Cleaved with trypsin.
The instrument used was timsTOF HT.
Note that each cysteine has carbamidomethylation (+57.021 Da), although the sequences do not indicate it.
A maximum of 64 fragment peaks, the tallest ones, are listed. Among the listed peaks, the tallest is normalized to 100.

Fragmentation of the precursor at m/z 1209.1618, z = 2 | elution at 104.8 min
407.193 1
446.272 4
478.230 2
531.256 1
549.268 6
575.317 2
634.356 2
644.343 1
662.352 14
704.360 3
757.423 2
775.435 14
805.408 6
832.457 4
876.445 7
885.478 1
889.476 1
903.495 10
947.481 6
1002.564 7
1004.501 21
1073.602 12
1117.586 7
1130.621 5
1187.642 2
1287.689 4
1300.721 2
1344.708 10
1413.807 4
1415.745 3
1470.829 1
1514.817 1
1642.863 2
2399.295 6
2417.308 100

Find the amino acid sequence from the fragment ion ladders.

The precursor at m/z 1209.1618 with charge 2+ has a neutral mass of 2416.309 Da.

y ladder (C-terminus first), start = water + proton (19.018):
y? 446.272: +427.254 = a gap, left open
y? 575.317: +129.045 = E
y? 704.360: +129.043 = E
y? 805.408: +101.048 = T
y? 876.445: +71.037 = A
y? 947.481: +71.036 = A
y? 1004.501: +57.020 = G
y? 1117.586: +113.085 = L/I
y? 1287.689: +170.103 = a gap that may be A + V, or G + L/I (this step gives no order)
y? 1344.708: +57.019 = G
y? 1415.745: +71.037 = A
y? 1514.817: +99.072 = V
y? 1642.863: +128.046 = a gap that may be Q, or A + G (this step gives no order)
From the last y ion to the intact peptide (MH+): 774.45 = a gap, left open

Starting from a proton (1.007), the b series reads from the N-terminus:
b? 407.193: +406.186 = a gap, left open
b? 478.230: +71.037 = A
b? 549.268: +71.038 = A
b? 662.352: +113.084 = L/I
b? 775.435: +113.083 = L/I
b? 832.457: +57.022 = G
b? 903.495: +71.038 = A
b? 1002.564: +99.069 = V
b? 1073.602: +71.038 = A
b? 1130.621: +57.019 = G
b? 1187.642: +57.021 = G
b? 1300.721: +113.079 = L/I
b? 1413.807: +113.086 = L/I
b? 1470.829: +57.022 = G

What the steps support is [406.186 Da]AALLGAVAGGLLGAATEE[427.254 Da]; they leave the rest open. I and L are not distinguished.

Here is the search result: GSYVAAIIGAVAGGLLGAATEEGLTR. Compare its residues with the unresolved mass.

406.186: GSYV, 406.185 by calculation
427.254: GLTR, 427.254 by calculation
Calculated mass 2416.296 Da; observed 2416.309 Da.

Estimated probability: 99%
Ion assignments:
407.193	b4
446.272	y4
478.230	b5
531.256	b6-18
549.268	b6
575.317	y5
634.356	a7
644.343	y13^2
662.352	b7
704.360	y6
757.423	b8-18
775.435	b8
805.408	y7
832.457	b9
876.445	y8
885.478	b10-18
903.495	b10
947.481	y9
1002.564	b11
1004.501	y10
1073.602	b12
1117.586	y11
1130.621	b13
1187.642	b14
1287.689	y13
1300.721	b15
1344.708	y14
1413.807	b16
1415.745	y15
1470.829	b17
1514.817	y16
1642.863	y18
2417.308	parent